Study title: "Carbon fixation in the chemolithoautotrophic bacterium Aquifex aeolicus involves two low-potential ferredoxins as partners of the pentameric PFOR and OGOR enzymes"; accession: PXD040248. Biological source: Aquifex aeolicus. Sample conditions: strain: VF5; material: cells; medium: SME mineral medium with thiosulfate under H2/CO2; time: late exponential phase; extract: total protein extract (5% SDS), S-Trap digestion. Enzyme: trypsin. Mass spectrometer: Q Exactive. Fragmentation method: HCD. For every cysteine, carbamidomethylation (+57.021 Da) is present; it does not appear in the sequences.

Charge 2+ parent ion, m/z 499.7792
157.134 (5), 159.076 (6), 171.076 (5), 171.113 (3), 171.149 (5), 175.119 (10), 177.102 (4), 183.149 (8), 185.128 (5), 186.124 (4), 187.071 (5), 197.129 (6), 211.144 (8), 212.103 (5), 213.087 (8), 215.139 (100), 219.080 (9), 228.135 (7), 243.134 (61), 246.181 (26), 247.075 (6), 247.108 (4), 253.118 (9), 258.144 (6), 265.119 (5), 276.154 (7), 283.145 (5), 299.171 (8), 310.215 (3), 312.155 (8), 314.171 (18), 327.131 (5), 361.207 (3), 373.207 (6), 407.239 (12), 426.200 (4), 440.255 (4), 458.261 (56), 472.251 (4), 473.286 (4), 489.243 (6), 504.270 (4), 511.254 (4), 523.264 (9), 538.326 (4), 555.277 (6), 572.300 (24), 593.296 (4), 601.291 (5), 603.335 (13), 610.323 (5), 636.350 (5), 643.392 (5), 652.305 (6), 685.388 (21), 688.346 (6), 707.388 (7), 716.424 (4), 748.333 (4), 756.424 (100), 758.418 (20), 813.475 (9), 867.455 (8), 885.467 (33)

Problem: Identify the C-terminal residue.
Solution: Lysine, written K.

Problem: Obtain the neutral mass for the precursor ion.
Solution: From (m/z − 1.00728) × 2 we get 997.544 Da.

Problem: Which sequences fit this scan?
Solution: LEALNPDVK
Estimated probability: 99%

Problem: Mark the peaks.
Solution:
157.13  internal AL-CO
185.13  internal AL
212.10  internal NP
213.09  internal PD
215.14  a2
228.14  internal LN
243.13  b2
246.18  y2
299.17  internal ALN
312.16  internal PDV
314.17  b3
327.13  internal NPD
361.21  y3
426.20  internal NPDV
458.26  y4
555.28  y5-NH3
572.30  y5
685.39  y6
756.42  y7
867.46  y8-H2O
885.47  y8

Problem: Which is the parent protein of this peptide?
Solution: Molybdopterin-synthase adenylyltransferase (moeB, O67348), residues 94 to 102.

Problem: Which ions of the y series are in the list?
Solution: y2, y3, y4, y5, y6, y7 and y8.